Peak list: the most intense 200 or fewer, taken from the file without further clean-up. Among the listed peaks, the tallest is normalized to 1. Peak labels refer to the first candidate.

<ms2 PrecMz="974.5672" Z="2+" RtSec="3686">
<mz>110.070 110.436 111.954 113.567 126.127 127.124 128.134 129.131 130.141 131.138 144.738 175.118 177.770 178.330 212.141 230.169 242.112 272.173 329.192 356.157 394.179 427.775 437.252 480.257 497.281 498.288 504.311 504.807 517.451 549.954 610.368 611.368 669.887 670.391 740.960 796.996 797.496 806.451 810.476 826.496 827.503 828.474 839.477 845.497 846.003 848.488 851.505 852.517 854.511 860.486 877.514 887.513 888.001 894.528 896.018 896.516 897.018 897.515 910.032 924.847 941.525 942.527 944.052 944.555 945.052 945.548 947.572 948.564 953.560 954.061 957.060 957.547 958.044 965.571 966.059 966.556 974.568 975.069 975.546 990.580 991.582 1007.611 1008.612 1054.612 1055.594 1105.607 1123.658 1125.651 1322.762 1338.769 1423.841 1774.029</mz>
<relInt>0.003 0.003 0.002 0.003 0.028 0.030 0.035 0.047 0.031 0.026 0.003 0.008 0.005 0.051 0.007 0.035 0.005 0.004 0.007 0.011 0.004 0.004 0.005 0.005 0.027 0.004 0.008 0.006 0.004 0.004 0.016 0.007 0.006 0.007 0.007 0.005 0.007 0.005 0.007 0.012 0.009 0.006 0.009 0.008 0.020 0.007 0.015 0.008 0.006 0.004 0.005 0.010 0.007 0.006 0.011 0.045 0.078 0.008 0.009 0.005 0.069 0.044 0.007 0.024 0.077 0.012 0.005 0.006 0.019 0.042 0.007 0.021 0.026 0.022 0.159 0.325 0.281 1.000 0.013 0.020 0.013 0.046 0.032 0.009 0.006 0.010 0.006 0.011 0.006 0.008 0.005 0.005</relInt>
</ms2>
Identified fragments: [(175.118, "y1"), (272.173, "y2"), (329.192, "y3"), (497.281, "y5"), (610.368, "y6"), (894.528, "y9"), (1007.611, "y10"), (504.311, "y10 2+"), (796.996, "y13 2+"), (242.112, "b2"), (356.157, "b3"), (826.496, "b5"), (941.525, "b6"), (1054.612, "b7"), (1125.651, "b8"), (1338.769, "b10"), (669.887, "b10 2+"), (810.476, "b13 2+"), (1774.029, "b15"), (887.513, "b15 2+"), (480.257, "y5-NH3"), (877.514, "y9-NH3"), (990.580, "y10-NH3"), (1105.607, "y11-NH3"), (845.497, "y14-NH3 2+"), (965.571, "parent-H2O 2+"), (966.059, "parent-NH3 2+"), (974.568, "parent 2+"), (230.169, "whole tag"), (126.127, "tag reporter"), (127.124, "tag reporter"), (128.134, "tag reporter"), (129.131, "tag reporter"), (130.141, "tag reporter"), (131.138, "tag reporter"), (498.288, "y5 iso1"), (611.368, "y6 iso1"), (670.391, "b10 2+ iso1"), (797.496, "y13 2+ iso1"), (827.503, "b5 iso1"), (942.527, "b6 iso1"), (966.556, "parent-NH3 2+ iso1"), (991.582, "y10-NH3 iso1"), (1008.612, "y10 iso1")]
Candidate: (+42.01)-AQNLK(+229.16)DLAGRLPAGPR
Probability correct: 0.99
Modifications: acetylation on the N-terminus and a TMT 6/10/11-plex tag on K5
Chemical formula: C82[13C]4H147N26[15N]O24
Error: -0.9 ppm
Matched intensity: 47%
Cleavages seen: 11 of 15
Observed mass: 1947.120 Da
Residues the ladder does not order: A1-Q2, L4-K5, G9-R10, P12-A13

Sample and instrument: The sample derives from Homo sapiens. Recorded for this sample: material: cultured cells. Protease for the digest: trypsin. Run on Orbitrap Fusion Lumos, fragmented with HCD.